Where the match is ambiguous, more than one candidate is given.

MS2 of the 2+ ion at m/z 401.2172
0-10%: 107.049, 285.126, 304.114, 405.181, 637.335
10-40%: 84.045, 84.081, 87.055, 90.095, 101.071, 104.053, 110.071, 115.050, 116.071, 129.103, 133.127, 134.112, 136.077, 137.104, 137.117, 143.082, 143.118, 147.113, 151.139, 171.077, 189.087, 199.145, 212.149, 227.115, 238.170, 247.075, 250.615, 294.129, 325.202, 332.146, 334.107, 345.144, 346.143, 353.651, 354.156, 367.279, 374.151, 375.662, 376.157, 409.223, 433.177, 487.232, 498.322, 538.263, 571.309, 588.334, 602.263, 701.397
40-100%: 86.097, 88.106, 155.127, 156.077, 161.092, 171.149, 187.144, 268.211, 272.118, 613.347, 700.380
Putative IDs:
#1 TSDMVLK(+8.01) - high, 99%
Modifications: a heavy SILAC label on K7; Elemental formula: C27[13C]6H60N6[15N]2O12S; Theoretical neutral mass: 800.4193 Da; Mass error: +0.6 ppm; Matched intensity: 33%; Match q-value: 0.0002; Protein: Kinetochore-associated protein NSL1 homolog (NSL1, Q96IY1); Residues: 251-257; Protein's organism: Homo sapiens; Order not fixed by the main ion series: none
Labelled peaks: 86.10 L/I immonium, 104.05 M immonium, 137.12 y1-18, 155.13 y1, 161.09 a2, 171.08 b2-18, 189.09 b2, 268.21 y2, 304.11 b3, 334.11 internal SDM, 346.14 internal DMV, 367.28 y3, 433.18 internal SDMV, 498.32 y4, 613.35 y5, 700.38 y6

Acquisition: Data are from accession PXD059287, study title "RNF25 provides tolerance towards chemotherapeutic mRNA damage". Organism: Homo sapiens. Recorded for this sample: strain: HAP1; material: cells; dose: 5 µM; time: 4 hours; extract: diGly (ubiquitin remnant) peptide enrichment. The digest was prepared with trypsin. Which instrument and fragmentation? Q Exactive Plus and HCD.